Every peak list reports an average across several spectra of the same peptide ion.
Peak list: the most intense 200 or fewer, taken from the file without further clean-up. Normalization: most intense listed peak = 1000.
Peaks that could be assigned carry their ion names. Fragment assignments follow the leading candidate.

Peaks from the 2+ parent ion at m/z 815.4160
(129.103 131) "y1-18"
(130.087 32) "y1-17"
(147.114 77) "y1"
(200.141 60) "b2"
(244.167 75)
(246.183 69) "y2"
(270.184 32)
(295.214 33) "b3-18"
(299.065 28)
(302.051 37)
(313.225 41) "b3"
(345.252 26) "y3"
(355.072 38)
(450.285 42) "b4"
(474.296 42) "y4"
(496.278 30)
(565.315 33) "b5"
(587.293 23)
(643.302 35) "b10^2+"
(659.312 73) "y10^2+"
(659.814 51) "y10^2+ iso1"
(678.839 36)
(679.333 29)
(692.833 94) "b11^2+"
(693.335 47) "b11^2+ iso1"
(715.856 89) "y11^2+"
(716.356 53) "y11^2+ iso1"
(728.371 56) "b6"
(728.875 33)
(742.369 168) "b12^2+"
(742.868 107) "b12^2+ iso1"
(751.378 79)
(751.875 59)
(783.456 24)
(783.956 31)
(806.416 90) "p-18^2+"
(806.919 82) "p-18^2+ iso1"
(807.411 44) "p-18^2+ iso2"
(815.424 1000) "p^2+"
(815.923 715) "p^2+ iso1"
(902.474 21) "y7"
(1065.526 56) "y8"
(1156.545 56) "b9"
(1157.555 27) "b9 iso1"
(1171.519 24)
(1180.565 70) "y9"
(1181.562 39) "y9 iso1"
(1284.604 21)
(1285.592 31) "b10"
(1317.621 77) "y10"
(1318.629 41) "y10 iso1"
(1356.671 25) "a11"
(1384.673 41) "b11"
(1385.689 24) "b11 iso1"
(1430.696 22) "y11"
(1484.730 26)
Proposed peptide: AKLHDYYKDEVVK + a sodium ion in place of a proton (+21.982 Da) (site open)
Chance of being right: 0.99
Species: Escherichia coli

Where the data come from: Origin (species): Escherichia coli. The experiment used HCD for fragmentation.